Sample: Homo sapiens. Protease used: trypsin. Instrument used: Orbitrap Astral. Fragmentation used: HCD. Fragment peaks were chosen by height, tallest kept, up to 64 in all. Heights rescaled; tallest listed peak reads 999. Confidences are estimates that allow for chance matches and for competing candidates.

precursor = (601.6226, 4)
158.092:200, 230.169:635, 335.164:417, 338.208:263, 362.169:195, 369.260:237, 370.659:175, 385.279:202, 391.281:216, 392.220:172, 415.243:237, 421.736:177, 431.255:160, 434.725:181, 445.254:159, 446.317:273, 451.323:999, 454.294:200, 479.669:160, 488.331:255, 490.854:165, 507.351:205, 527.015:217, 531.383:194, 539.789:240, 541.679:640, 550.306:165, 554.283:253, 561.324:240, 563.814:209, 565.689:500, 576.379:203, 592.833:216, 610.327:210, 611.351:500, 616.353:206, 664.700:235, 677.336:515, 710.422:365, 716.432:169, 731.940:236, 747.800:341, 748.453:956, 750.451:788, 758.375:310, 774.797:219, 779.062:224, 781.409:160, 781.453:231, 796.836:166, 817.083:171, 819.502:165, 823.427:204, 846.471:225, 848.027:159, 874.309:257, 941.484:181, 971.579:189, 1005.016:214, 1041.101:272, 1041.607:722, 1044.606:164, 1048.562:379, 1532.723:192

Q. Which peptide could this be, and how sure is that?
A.
#1 (+304.21)-K(+304.21)K(+304.21)PPVC(+57.02)AVC(+57.02)K(+304.21) (confidence 99%)

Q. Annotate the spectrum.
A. 369.260 (b1++), 451.323 (y1), 488.331 (b5+++), 541.679 (b6+++), 611.351 (y2), 710.422 (y3), 781.453 (y4), 941.484 (y5)

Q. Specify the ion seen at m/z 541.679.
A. The ion observed at m/z 541.679 is b6+++. It represents the first 6 residues (KKPPVC), charge 3+.

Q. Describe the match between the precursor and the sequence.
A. The theoretical value, m/z 601.6235, yields a relative error of -1.5 ppm.

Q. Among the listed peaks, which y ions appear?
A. y1, y2, y3, y4 and y5.

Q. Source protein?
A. Tensin-2 (TNS2, Q63HR2), residues 41 to 50.